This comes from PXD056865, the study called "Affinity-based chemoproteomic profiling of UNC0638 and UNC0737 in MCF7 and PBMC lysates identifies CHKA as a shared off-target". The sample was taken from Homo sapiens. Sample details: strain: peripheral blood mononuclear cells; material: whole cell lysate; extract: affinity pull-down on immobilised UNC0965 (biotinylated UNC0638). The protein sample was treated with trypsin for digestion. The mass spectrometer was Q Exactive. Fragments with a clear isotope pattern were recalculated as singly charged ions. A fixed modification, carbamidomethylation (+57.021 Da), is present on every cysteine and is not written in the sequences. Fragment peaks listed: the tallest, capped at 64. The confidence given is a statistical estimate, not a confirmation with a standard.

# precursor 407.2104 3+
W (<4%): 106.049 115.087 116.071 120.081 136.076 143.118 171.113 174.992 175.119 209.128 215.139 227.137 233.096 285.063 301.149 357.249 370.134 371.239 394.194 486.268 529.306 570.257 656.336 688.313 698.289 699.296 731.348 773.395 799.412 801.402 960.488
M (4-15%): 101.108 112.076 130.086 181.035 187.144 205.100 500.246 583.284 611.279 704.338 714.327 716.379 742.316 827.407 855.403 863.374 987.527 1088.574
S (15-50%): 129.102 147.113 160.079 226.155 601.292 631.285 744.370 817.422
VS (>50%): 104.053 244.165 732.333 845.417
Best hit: MTLRDDMIPK
How sure: 99%
PTMs: none; Formula: C51H90N14O16S2; Precursor error: -0.6 ppm; Intensity explained: 57%; Cleavages seen: 6 of 9; Source protein: Bactericidal permeability-increasing protein (BPI, P17213); Protein positions: 309-318; Order not fixed by the main ion series: L3-D6
Annotated peaks: [(101.108, "imm K"), (104.053, "imm M"), (129.102, "y1-H2O"), (130.086, "y1-NH3"), (147.113, "y1"), (187.144, "int(TL-CO)"), (205.100, "a2"), (215.139, "int(TL)"), (226.155, "y2-H2O"), (227.137, "y2-NH3"), (233.096, "b2"), (244.165, "y2"), (357.249, "y3"), (371.239, "int(TLR)"), (486.268, "int(TLRD)"), (500.246, "int(LRDD)"), (704.338, "a6"), (714.327, "b6-H2O"), (732.333, "b6"), (863.374, "b7"), (987.527, "y8"), (1088.574, "y9")]